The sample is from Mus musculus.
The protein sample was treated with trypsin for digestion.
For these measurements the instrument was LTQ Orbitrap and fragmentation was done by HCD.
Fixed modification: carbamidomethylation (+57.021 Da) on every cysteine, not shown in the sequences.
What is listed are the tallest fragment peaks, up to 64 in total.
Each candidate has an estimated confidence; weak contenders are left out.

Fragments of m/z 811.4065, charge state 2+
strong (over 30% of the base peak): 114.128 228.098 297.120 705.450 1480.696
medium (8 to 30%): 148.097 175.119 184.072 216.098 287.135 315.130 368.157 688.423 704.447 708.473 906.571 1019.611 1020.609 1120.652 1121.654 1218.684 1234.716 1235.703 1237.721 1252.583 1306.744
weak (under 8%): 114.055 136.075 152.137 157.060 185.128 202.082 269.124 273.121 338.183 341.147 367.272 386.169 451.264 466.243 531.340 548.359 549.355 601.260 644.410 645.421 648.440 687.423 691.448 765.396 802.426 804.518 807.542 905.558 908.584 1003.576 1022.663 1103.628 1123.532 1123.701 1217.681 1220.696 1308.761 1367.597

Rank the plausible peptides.
(me2)-ILDETQEAVEYQR, fairly confident

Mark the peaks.
a_1+	114.13
imm Y	136.08
y_1+	175.12
y_3+	466.24
y_6+	765.40
y_9+	1123.53
y_10+	1252.58
y_11+	1367.60
y_12+	1480.70

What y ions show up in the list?
y1, y3, y6, y9, y10, y11 and y12.